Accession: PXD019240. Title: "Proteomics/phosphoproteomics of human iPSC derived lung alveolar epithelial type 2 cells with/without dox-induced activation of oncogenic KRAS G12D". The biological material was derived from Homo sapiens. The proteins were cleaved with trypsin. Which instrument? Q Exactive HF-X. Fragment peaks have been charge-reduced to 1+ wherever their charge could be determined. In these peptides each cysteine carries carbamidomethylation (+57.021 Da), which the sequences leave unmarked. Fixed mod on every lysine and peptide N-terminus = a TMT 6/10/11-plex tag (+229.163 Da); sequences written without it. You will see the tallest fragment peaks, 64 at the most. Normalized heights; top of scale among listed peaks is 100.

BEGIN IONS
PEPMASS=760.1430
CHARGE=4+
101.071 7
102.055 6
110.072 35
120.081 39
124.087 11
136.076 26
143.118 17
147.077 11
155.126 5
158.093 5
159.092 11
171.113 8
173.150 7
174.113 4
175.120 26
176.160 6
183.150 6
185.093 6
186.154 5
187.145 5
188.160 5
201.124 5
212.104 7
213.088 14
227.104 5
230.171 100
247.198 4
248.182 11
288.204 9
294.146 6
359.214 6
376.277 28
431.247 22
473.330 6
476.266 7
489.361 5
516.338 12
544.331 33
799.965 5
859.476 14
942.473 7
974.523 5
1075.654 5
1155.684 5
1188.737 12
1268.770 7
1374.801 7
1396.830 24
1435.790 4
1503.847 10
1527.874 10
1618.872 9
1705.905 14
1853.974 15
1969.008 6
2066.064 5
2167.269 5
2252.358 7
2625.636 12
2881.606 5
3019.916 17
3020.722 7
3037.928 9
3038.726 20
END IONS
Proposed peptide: SNILSDNPDFSDEADIIKEGMIR (99%)
Chemical formula: C125[13C]8H215N31[15N]2O45S
Share of listed intensity explained: 42%
Protein: WD repeat and HMG-box DNA-binding protein 1 (WDHD1, O75717)
Position in protein: 1031-1053
Species: Homo sapiens
Measured neutral mass: 3036.543 Da
Peak assignments: y1 175.120, y2 288.204, y4 476.266, y7 1075.654, y8 1188.737, y10 1374.801, y11 1503.847, y12 1618.872, y13 1705.905, b2 431.247, b3 544.331, b6 859.476, y1-NH3 158.093, a3 516.338, imm. E 102.055, imm. F 120.081, intact tag 230.171